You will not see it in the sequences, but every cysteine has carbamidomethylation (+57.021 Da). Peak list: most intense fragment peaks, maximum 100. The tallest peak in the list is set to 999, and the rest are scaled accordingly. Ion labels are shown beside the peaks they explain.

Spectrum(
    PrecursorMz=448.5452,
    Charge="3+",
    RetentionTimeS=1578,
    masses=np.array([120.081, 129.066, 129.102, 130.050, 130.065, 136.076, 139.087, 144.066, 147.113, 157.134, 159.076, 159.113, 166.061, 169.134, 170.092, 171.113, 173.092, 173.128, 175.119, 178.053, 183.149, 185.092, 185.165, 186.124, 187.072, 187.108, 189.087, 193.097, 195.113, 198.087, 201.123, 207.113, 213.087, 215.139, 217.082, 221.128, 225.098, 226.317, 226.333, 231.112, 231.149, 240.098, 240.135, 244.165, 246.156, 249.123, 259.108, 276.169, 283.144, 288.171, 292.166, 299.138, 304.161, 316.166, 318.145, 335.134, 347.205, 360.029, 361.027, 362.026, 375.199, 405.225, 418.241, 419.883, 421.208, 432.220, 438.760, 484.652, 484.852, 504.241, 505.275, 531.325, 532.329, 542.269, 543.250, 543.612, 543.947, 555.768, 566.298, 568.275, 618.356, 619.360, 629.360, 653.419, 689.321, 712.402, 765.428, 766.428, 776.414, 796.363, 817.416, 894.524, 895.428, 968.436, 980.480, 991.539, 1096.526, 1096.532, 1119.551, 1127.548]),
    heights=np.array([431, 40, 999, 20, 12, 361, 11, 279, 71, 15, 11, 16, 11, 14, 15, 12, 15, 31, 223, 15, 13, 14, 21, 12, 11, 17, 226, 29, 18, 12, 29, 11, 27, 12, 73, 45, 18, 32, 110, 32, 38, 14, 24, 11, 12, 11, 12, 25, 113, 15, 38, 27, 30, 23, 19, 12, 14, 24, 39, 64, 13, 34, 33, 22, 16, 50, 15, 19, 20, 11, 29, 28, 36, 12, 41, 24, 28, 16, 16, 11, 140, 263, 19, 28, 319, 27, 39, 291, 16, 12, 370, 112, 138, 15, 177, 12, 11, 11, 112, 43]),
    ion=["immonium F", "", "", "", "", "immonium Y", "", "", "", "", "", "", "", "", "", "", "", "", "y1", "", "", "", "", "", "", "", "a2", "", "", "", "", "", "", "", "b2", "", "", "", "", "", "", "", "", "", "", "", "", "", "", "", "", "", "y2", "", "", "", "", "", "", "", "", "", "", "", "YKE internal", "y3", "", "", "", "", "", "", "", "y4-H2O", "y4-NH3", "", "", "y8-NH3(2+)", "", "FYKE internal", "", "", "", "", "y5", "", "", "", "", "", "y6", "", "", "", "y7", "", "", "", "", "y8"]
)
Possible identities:
- DTFYKEQQER [almost certain]
Elemental formula: C58H86N16O21
Monoisotopic mass: 1342.6153 Da
Explained intensity: 37%
Bond coverage: 7 of 9
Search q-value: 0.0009
Protein match: MICOS complex subunit Mic25 (Chchd6, D4A7N1)
Protein positions: 178-187
Observed mass: 1342.614 Da
Order taken from the database: D1-T2, E6-Q7
Probably co-isolated: KFSLAATR (2+, m/z 447.26): 276.169 b2 | 347.205 y3 | 418.241 y4 | 531.325 y5 | 618.356 b6 | 765.428 y7

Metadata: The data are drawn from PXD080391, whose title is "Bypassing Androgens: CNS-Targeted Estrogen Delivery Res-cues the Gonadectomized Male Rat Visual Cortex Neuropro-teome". The sample was taken from Rattus norvegicus. Sample conditions: strain: Brown Norway; material: visual cortex. The enzyme used for digestion was trypsin. Data acquired on Orbitrap Exploris 480.